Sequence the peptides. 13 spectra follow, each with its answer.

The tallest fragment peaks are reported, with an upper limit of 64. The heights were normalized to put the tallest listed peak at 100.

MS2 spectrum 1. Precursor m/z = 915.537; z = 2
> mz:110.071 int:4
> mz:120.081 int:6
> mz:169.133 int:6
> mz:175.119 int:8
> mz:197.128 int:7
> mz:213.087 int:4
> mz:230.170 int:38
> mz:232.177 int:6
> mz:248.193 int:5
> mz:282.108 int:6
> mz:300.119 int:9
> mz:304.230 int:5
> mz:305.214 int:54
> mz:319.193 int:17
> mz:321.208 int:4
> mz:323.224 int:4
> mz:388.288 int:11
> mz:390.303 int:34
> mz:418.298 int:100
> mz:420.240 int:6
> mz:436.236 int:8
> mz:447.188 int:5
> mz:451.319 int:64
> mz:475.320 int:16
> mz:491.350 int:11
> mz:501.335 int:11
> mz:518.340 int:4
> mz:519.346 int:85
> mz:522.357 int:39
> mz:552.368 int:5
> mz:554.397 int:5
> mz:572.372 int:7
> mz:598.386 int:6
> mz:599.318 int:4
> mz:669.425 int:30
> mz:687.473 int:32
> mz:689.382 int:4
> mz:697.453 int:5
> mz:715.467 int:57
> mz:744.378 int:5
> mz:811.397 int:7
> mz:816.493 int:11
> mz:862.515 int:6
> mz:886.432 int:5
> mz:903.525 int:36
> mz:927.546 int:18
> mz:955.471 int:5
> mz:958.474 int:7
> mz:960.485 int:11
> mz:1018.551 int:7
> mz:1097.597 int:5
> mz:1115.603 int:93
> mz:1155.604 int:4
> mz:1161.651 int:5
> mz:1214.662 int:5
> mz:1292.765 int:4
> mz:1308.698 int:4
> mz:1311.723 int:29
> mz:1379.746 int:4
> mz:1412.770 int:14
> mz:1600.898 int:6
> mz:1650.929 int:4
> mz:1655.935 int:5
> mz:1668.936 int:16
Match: [TMTpro]-LTPVPDSFFAK[TMTpro] [0.99]
Modified residues: a TMTpro tag on the N-terminus and a TMTpro tag on K11
Molecular formula: C75[13C]14H138N14[15N]4O22
Monoisotopic mass: 1829.0584 Da
Intensity explained: 76%
Measured neutral mass: 1829.059 Da
Peaks accounted for:
  120.08 Imm-F
  169.13 internal PV-CO
  197.13 internal PV
  213.09 internal PD
  282.11 internal PDS-H2O
  300.12 internal PDS
  305.21 intact tag
  390.30 a_1
  418.30 b_1
  447.19 internal PDSF
  451.32 y_1
  491.35 a_2
  501.34 b_2-H2O
  519.35 b_2
  522.36 y_2
  598.39 b_3-H2O
  669.43 y_3
  687.47 a_4
  697.45 b_4-H2O
  715.47 b_4
  816.49 y_4
  903.53 y_5
  927.55 b_6
  1018.55 y_6
  1097.60 y_7-H2O
  1115.60 y_7
  1161.65 b_8
  1214.66 y_8
  1311.72 y_9
  1379.75 b_10
  1412.77 y_10

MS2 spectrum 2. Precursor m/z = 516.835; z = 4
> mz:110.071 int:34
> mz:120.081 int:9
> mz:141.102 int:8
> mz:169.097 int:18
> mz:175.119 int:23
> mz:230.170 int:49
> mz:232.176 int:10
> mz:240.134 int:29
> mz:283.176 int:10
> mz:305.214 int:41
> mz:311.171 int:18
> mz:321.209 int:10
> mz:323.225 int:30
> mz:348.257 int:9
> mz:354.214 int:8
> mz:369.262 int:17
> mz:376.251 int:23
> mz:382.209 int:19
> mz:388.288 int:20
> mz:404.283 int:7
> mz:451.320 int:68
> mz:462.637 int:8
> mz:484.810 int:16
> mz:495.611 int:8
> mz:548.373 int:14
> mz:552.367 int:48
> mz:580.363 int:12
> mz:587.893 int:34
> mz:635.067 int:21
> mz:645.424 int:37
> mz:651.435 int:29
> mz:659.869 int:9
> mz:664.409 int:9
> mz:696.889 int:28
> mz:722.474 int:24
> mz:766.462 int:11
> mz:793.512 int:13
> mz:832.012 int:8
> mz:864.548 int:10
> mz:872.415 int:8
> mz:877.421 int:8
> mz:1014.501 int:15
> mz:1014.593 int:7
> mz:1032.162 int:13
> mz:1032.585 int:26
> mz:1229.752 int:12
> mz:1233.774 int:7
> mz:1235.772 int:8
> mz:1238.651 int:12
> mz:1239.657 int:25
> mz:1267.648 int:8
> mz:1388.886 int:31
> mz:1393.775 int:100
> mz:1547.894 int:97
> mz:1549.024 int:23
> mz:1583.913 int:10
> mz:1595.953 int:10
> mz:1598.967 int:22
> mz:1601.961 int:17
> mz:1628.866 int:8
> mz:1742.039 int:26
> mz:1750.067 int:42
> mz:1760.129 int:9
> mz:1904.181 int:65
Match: [TMTpro]-K[TMTpro]K[TMTpro]ESVEK[TMTpro] [0.90]
Modified residues: a TMTpro tag on the N-terminus, a TMTpro tag on K1, a TMTpro tag on K2 and a TMTpro tag on K7
Molecular formula: C68[13C]28H166N14[15N]8O25
Monoisotopic mass: 2063.3097 Da
Intensity explained: 12%
Measured neutral mass: 2063.311 Da
Peaks accounted for:
  305.21 intact tag
  369.26 b_1++
  451.32 y_1
  462.64 b_4+++
  580.36 y_2
  664.41 y_6++
  766.46 y_4

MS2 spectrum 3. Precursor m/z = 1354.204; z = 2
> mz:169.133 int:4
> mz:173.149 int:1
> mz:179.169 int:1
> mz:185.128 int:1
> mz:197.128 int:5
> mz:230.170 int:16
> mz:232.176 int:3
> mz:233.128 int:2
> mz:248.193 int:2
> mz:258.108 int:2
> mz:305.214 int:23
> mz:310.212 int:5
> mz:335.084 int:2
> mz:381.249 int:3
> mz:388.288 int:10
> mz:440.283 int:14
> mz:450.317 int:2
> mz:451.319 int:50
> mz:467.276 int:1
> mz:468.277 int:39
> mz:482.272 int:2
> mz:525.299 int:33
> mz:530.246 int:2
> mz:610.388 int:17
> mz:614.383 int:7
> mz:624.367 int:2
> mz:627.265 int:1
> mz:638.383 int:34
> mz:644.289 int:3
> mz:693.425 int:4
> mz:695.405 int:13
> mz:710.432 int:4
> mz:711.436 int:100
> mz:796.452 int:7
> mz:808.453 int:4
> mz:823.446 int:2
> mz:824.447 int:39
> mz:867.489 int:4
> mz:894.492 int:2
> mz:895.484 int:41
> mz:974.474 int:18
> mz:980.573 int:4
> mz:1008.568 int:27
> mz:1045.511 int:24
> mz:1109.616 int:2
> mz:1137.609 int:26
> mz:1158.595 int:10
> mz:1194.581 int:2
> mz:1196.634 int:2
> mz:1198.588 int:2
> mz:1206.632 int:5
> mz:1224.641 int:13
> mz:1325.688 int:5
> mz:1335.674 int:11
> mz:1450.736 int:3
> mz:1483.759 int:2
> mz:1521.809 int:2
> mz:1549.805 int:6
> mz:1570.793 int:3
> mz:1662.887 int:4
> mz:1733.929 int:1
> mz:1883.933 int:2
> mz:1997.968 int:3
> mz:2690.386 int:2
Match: [+304.2071]-YGIGEALESEPVIAC[+45.9877]NPYK[+304.2071] [0.90]
Measured neutral mass: 2706.393 Da
Peaks accounted for:
  169.13 internal PV-CO
  185.13 internal AL
  197.13 internal PV
  258.11 internal GEA
  305.21 intact tag
  310.21 internal PVI
  335.08 internal AC[+45.9877]N
  381.25 internal PVIA
  440.28 a_1
  451.32 y_1
  468.28 b_1
  525.30 b_2
  530.25 internal PVIAC[+45.9877]
  610.39 a_3
  614.38 y_2
  638.38 b_3
  644.29 internal PVIAC[+45.9877]N
  693.43 y_3-H2O
  695.41 b_4
  711.44 y_3
  796.45 a_5
  808.45 y_4-NH3
  824.45 b_5
  867.49 a_6
  895.48 b_6
  974.47 y_5
  980.57 a_7
  1008.57 b_7
  1045.51 y_6
  1109.62 a_8
  1137.61 b_8
  1158.60 y_7
  1206.63 b_9-H2O
  1224.64 b_9
  1335.67 b_10-H2O
  1450.74 b_11
  1483.76 y_10
  1521.81 a_12
  1549.81 b_12
  1570.79 y_11
  1662.89 b_13
  1733.93 b_14

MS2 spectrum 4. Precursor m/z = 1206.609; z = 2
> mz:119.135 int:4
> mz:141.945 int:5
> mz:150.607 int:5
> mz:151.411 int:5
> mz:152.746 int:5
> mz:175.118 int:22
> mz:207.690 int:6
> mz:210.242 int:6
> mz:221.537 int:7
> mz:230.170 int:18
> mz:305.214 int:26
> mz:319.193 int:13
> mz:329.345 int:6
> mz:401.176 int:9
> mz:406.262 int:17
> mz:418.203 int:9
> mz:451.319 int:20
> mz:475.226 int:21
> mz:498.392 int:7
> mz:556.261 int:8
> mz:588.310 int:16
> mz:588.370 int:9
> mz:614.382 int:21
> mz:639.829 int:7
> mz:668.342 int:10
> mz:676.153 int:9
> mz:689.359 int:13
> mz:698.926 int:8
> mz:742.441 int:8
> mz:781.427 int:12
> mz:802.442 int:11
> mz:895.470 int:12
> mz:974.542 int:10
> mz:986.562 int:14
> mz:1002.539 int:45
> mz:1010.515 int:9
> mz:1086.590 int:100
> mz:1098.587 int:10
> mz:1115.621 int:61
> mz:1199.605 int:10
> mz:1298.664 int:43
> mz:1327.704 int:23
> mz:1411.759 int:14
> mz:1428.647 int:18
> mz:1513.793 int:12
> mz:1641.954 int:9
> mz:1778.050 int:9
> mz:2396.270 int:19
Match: [+304.2071]-TC[+45.9877]LLNETGDEPFQYK[+304.2071] [0.90]
Measured neutral mass: 2411.203 Da
Peaks accounted for:
  305.21 intact tag
  406.26 b_1
  451.32 y_1
  614.38 y_2
  668.34 b_3
  742.44 y_3
  781.43 b_4
  895.47 b_5
  986.56 y_5
  1098.59 y_6-NH3

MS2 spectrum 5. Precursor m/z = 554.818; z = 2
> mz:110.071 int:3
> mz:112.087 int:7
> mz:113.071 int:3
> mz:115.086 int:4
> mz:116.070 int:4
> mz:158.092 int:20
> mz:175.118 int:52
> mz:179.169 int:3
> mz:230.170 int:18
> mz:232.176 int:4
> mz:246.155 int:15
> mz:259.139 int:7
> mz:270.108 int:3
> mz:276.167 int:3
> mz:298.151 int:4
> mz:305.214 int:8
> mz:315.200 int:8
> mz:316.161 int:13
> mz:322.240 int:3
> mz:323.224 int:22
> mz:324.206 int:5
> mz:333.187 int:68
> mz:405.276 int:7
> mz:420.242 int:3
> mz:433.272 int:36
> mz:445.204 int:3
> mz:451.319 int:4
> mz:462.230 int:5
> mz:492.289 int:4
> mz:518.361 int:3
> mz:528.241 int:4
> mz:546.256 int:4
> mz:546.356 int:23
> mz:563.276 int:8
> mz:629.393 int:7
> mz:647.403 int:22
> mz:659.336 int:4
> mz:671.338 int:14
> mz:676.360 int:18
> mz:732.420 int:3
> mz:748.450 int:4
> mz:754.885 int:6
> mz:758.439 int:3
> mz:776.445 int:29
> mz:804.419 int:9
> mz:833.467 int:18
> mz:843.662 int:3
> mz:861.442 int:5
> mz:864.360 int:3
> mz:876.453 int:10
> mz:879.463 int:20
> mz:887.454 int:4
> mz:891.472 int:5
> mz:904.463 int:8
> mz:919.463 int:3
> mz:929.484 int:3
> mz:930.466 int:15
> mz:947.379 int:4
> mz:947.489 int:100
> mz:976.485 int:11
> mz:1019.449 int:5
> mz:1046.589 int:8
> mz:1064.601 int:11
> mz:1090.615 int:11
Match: [TMTpro]-QLTEGTR [0.99]
Modified residues: a TMTpro tag on the N-terminus
Molecular formula: C40[13C]7H82N12[15N]2O16
Monoisotopic mass: 1107.6209 Da
Intensity explained: 50%
Measured neutral mass: 1107.621 Da
Peaks accounted for:
  112.09 Imm-R-NH3
  158.09 y_1-NH3
  175.12 y_1
  259.14 y_2-NH3
  276.17 y_2
  305.21 intact tag
  316.16 y_3-NH3
  333.19 y_3
  405.28 a_1
  433.27 b_1
  445.20 y_4-NH3
  462.23 y_4
  518.36 a_2
  546.26 y_5-NH3
  546.36 b_2
  563.28 y_5
  629.39 b_3-H2O
  647.40 b_3
  659.34 y_6-NH3
  676.36 y_6
  748.45 a_4
  758.44 b_4-H2O
  776.45 b_4
  833.47 b_5

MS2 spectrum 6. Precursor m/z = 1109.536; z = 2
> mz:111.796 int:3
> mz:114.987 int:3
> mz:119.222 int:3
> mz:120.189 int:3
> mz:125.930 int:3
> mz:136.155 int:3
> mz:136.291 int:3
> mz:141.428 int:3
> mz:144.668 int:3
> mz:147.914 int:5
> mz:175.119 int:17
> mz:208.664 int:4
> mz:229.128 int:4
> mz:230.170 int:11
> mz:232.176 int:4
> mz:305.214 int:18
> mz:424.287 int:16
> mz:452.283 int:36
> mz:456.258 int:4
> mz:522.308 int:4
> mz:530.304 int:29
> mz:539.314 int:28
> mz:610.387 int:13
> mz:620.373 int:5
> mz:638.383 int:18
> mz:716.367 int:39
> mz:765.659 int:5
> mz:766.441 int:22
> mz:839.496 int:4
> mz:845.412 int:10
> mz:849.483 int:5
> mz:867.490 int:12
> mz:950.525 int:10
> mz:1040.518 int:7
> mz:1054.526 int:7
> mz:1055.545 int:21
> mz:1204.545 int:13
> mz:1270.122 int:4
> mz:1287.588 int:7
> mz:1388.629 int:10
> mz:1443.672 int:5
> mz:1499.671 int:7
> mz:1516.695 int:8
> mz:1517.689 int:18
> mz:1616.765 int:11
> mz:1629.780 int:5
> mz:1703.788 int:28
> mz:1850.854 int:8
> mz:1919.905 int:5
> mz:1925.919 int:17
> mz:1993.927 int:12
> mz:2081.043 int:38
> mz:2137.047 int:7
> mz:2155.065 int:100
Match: [+304.2071]-FSVQTM[+15.9949]C[+45.9877]PIEGEGNIAR [0.90]
Measured neutral mass: 2217.057 Da
Peaks accounted for:
  175.12 y_1
  229.13 y_2-NH3
  305.21 intact tag
  424.29 a_1
  452.28 b_1
  456.26 y_4-NH3
  530.30 y_5
  539.31 b_2
  610.39 a_3
  620.37 b_3-H2O
  638.38 b_3
  716.37 y_7
  766.44 b_4
  839.50 a_5
  845.41 y_8
  849.48 b_5-H2O
  867.49 b_5
  950.53 b_6-CH4SO
  1055.55 y_10
  1204.55 y_11
  1287.59 y_12-CH4SO
  1388.63 y_13-CH4SO
  1516.70 y_14-CH4SO

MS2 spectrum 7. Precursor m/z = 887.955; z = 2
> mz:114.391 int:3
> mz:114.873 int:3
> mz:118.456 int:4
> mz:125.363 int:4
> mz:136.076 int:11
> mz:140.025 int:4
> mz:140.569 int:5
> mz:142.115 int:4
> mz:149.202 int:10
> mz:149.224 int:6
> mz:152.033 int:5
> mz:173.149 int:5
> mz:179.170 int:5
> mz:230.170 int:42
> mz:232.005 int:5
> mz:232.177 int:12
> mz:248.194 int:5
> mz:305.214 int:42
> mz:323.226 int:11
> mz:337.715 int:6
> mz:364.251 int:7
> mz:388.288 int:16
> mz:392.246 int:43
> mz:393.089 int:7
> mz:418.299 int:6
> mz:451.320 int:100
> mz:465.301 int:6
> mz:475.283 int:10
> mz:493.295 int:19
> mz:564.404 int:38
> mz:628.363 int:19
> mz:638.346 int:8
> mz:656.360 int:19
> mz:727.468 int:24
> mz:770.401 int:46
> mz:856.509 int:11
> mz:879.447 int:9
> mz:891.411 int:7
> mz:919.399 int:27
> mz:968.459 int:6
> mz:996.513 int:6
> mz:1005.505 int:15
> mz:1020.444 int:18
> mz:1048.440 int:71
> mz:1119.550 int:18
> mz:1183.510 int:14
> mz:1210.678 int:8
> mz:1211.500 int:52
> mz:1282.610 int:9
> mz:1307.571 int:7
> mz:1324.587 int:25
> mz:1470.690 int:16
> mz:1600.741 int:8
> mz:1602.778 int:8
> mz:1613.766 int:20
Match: [+304.2071]-STYNC[+45.9877]EYIK[+304.2071] [0.90]
Measured neutral mass: 1773.895 Da
Peaks accounted for:
  136.08 Imm-Y
  305.21 intact tag
  364.25 a_1
  392.25 b_1
  393.09 internal NC[+45.9877]E
  451.32 y_1
  465.30 a_2
  475.28 b_2-H2O
  493.30 b_2
  564.40 y_2
  628.36 a_3
  638.35 b_3-H2O
  656.36 b_3
  727.47 y_3
  770.40 b_4
  856.51 y_4
  879.45 precursor-NH3++
  919.40 b_5
  1005.51 y_5
  1020.44 a_6
  1048.44 b_6
  1119.55 y_6
  1183.51 a_7
  1211.50 b_7
  1282.61 y_7
  1307.57 b_8-NH3
  1324.59 b_8

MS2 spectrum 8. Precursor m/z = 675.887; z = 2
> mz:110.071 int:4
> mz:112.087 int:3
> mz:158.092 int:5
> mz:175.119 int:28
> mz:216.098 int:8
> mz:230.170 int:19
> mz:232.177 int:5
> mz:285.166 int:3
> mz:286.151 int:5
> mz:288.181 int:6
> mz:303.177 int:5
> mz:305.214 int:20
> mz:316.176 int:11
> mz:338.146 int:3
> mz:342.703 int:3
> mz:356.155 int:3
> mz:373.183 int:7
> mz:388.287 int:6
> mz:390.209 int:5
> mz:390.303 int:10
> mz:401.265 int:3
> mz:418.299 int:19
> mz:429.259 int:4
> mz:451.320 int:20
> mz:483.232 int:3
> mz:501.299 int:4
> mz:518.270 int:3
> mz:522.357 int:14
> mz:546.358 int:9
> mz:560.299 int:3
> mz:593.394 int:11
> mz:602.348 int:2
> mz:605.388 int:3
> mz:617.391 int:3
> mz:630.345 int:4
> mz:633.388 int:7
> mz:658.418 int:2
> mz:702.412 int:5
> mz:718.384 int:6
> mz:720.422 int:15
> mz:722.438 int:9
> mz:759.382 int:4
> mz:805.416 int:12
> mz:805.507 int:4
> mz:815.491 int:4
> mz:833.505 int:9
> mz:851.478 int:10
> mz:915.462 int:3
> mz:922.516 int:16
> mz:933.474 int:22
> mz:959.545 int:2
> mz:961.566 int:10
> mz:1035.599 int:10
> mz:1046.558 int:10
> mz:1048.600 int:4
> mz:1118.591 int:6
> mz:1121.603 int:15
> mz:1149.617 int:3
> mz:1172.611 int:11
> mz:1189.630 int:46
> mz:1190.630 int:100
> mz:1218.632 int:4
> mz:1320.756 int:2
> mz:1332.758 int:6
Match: [TMTpro]-LQSSLQSQR [0.99]
Modified residues: a TMTpro tag on the N-terminus
Molecular formula: C50[13C]7H100N16[15N]2O19
Monoisotopic mass: 1349.7588 Da
Intensity explained: 38%
Measured neutral mass: 1349.759 Da
Peaks accounted for:
  112.09 Imm-R-NH3
  158.09 y_1-NH3
  175.12 y_1
  285.17 y_2-H2O
  286.15 y_2-NH3
  303.18 y_2
  305.21 intact tag
  316.18 y_5++
  373.18 y_3-NH3
  390.21 y_3
  390.30 a_1
  418.30 b_1
  518.27 y_4
  546.36 b_2
  605.39 a_3
  633.39 b_3
  702.41 b_4-H2O
  718.38 y_6
  720.42 b_4
  805.42 y_7
  805.51 a_5
  815.49 b_5-H2O
  833.51 b_5
  915.46 y_8-H2O
  933.47 y_8
  961.57 b_6
  1048.60 b_7

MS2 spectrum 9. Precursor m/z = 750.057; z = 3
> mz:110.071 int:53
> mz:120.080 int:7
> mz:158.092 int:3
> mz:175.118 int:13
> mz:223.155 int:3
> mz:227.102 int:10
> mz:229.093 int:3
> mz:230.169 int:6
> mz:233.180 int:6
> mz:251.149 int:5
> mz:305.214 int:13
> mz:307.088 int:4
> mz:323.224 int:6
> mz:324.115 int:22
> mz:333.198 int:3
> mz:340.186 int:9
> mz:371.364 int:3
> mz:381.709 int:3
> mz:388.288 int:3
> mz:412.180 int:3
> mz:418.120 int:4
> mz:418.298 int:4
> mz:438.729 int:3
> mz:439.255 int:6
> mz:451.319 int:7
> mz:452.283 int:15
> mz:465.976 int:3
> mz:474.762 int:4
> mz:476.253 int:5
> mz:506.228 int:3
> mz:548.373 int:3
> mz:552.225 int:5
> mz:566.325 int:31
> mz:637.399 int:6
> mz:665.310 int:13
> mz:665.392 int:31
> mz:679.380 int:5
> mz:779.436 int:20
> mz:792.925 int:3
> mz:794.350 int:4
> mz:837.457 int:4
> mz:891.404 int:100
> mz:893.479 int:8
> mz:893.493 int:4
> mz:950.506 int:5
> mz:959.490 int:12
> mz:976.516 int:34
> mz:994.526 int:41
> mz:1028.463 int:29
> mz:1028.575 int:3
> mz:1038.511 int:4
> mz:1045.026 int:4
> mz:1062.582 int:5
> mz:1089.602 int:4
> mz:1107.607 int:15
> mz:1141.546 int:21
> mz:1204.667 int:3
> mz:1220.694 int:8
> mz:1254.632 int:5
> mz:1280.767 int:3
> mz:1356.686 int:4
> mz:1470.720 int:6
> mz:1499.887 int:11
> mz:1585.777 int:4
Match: [+304.2071]-FNVNNTILHPEIVEC[+45.9877]R [0.90]
Measured neutral mass: 2247.149 Da
Peaks accounted for:
  110.07 Imm-H
  120.08 Imm-F
  158.09 y_1-NH3
  175.12 y_1
  223.16 internal LH-CO
  227.10 internal PE
  229.09 internal NN
  251.15 internal LH
  305.21 intact tag
  307.09 y_2-NH3
  324.12 y_2
  340.19 internal PEI
  439.26 internal PEIV
  452.28 b_1
  552.23 y_4
  566.33 b_2
  637.40 a_3
  665.31 y_5
  665.39 b_3
  679.38 b_9++
  779.44 b_4
  794.35 y_6
  891.40 y_7
  893.48 b_5
  976.52 b_6-H2O
  994.53 b_6
  1028.46 y_8
  1089.60 b_7-H2O
  1107.61 b_7
  1141.55 y_9
  1220.69 b_8
  1254.63 y_10

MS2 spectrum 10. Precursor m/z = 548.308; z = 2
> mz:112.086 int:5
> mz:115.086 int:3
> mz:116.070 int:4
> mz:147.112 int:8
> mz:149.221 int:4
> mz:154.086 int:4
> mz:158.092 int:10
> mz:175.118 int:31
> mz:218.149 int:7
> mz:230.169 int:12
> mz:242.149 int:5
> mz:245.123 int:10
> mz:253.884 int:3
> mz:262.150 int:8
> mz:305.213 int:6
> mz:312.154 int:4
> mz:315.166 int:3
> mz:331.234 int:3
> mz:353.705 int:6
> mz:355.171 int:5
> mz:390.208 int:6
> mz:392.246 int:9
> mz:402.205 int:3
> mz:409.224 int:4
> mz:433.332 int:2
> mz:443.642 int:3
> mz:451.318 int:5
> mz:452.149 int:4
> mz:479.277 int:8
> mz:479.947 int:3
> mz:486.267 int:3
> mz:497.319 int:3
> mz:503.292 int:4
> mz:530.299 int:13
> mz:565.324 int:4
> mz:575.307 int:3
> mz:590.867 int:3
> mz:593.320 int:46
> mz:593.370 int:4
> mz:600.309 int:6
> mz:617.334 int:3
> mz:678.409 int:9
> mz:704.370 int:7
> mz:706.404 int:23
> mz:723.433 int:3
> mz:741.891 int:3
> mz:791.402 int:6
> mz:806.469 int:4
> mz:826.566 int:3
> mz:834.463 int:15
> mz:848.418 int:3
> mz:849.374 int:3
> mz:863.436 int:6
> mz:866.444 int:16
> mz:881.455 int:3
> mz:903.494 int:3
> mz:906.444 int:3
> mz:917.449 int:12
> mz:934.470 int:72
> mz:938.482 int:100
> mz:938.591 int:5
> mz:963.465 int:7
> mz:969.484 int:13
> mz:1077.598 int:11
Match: [TMTpro]-SSNLQSR [0.99]
Modified residues: a TMTpro tag on the N-terminus
Molecular formula: C38[13C]7H79N13[15N]2O16
Monoisotopic mass: 1094.6005 Da
Intensity explained: 37%
Measured neutral mass: 1094.601 Da
Peaks accounted for:
  112.09 Imm-R-NH3
  158.09 y_1-NH3
  175.12 y_1
  245.12 y_2-NH3
  262.15 y_2
  305.21 intact tag
  315.17 internal SNL
  390.21 y_3
  392.25 b_1
  479.28 b_2
  486.27 y_4-NH3
  503.29 y_4
  565.32 a_3
  575.31 b_3-H2O
  593.32 b_3
  600.31 y_5-NH3
  617.33 y_5
  678.41 a_4
  704.37 y_6
  706.40 b_4
  806.47 a_5
  834.46 b_5

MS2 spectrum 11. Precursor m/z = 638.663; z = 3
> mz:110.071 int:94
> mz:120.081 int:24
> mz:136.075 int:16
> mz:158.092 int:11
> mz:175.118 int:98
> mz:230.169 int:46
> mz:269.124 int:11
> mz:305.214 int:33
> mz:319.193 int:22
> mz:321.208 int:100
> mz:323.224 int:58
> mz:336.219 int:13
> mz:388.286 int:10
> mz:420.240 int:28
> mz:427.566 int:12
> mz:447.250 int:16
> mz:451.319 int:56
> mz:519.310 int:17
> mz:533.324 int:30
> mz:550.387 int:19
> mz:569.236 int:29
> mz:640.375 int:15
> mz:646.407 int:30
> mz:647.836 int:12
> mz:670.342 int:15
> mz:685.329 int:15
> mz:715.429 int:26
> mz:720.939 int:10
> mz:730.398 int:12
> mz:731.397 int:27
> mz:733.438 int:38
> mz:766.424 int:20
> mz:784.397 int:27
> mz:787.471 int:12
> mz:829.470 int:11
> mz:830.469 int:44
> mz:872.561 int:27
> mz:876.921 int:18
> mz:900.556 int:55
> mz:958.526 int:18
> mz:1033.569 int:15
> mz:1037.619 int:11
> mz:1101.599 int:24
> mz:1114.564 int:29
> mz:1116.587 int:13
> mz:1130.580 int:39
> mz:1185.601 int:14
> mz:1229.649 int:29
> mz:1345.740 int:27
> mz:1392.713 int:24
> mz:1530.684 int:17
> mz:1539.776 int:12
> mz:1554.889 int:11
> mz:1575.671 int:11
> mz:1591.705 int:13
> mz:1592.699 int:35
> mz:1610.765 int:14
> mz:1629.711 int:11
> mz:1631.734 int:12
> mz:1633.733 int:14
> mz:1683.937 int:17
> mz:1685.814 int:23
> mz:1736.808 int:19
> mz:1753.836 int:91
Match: [+304.2071]-C[+45.9877]DK[+304.2071]EVYFAER [0.90]
Measured neutral mass: 1912.967 Da
Peaks accounted for:
  120.08 Imm-F
  136.08 Imm-Y
  158.09 y_1-NH3
  175.12 y_1
  305.21 intact tag
  569.24 b_2
  685.33 y_5
  784.40 y_6
  1130.58 b_4
  1229.65 b_5
  1345.74 y_8
  1392.71 b_6
  1539.78 b_7

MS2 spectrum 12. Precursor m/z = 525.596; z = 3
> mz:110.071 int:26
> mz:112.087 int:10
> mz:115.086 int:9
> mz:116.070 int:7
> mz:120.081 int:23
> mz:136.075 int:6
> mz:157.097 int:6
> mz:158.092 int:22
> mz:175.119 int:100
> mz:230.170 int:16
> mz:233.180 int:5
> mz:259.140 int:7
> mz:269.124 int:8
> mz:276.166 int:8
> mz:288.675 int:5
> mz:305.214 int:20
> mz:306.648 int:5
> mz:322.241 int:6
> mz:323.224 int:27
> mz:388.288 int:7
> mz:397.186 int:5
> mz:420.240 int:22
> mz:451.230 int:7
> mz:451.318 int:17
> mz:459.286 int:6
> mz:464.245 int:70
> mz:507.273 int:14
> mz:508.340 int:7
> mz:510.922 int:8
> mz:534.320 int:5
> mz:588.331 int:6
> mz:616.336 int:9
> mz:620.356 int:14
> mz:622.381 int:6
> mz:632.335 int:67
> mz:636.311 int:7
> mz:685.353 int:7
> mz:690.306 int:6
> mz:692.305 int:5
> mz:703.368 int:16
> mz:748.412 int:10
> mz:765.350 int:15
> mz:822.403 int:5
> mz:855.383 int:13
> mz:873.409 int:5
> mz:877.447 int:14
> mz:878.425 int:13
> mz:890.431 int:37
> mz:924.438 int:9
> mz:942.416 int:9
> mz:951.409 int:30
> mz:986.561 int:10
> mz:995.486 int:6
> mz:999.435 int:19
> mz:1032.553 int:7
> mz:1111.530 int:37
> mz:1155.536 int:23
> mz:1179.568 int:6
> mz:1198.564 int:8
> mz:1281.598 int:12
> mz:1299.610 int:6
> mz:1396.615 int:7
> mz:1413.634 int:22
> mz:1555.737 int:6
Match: [TMTpro]-DRGSFEDSTTR [0.99]
Modified residues: a TMTpro tag on the N-terminus
Molecular formula: C58[13C]7H104N18[15N]2O25
Monoisotopic mass: 1573.7657 Da
Intensity explained: 46%
Measured neutral mass: 1573.766 Da
Peaks accounted for:
  112.09 Imm-R-NH3
  120.08 Imm-F
  158.09 y_1-NH3
  175.12 y_1
  259.14 y_2-NH3
  276.17 y_2
  288.68 b_2++
  305.21 intact tag
  420.24 b_1
  464.25 y_4
  616.34 b_3-NH3
  690.31 y_6-H2O
  703.37 b_4-NH3
  855.38 y_7
  942.42 y_8
  999.44 y_9
  1111.53 b_7
  1155.54 y_10
  1198.56 b_8
  1281.60 b_9-H2O
  1299.61 b_9

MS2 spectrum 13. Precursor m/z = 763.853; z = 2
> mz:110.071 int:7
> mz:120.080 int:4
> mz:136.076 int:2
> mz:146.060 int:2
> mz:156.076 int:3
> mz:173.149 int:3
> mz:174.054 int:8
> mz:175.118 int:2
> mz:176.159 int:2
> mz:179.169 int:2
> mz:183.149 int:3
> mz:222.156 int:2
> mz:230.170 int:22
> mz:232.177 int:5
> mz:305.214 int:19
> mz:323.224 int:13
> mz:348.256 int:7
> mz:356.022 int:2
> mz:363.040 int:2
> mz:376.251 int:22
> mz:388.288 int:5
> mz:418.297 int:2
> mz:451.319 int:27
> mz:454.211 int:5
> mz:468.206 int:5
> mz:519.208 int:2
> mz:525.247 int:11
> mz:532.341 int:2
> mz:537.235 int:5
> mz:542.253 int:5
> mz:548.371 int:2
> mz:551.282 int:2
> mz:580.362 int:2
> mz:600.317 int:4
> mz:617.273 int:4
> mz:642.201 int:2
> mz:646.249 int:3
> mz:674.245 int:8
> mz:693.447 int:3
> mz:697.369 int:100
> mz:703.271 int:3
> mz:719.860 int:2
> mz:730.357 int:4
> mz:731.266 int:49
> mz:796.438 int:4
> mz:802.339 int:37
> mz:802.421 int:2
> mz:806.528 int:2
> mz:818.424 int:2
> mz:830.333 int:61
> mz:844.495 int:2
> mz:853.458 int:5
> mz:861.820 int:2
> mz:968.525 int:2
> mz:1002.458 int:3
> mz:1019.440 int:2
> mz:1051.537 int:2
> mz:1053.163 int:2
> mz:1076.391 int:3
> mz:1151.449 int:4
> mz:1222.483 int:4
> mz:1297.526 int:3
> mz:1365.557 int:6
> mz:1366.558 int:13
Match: [+304.2071]-AC[+45.9877]C[+45.9877]GVPC[+45.9877]K[+304.2071] [0.90]
Measured neutral mass: 1525.691 Da
Peaks accounted for:
  305.21 intact tag
  348.26 a_1
  356.02 internal C[+45.9877]C[+45.9877]G
  376.25 b_1
  451.32 y_1
  525.25 b_2
  600.32 y_2
  646.25 a_3
  674.25 b_3
  697.37 y_3
  703.27 a_4
  731.27 b_4
  796.44 y_4
  802.34 a_5
  830.33 b_5
  853.46 y_5
  1002.46 y_6
  1076.39 b_7
  1151.45 y_7

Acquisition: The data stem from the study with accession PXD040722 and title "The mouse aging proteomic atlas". The sample analysed here came from Mus musculus. Proteolysis: trypsin. Instrument | Orbitrap Fusion Lumos.